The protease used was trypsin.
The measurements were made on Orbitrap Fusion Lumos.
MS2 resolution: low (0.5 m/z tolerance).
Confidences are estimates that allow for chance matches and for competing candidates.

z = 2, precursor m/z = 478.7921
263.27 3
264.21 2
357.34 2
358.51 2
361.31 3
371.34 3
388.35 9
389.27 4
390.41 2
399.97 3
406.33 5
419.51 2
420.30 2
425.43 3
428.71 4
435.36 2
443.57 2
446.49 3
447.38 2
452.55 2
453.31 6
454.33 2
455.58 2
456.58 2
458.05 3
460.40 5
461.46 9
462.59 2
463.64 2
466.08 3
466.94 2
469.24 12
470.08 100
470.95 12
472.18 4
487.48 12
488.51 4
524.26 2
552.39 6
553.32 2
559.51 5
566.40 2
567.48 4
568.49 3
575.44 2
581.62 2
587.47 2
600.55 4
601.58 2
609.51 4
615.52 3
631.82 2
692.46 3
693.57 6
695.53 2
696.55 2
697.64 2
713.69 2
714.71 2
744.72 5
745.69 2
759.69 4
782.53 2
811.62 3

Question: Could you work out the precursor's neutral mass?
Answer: Using (m/z − 1.00728) × 2, the mass is 955.570 Da.

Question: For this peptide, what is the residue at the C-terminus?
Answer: Lysine, K.

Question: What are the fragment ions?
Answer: 371.34 -> y3-NH3, 388.35 -> y3, 453.31 -> b4-NH3, 454.33 -> b4-NH3 13C, 470.08 -> prec-H2O 2+, 487.48 -> y4, 488.51 -> y4 13C, 552.39 -> b5-NH3, 553.32 -> b5-NH3 13C, 600.55 -> y5, 601.58 -> y5 13C, 696.55 -> y6-NH3, 811.62 -> y7-NH3

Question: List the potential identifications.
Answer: QDLLVQLK
Probability correct: 95%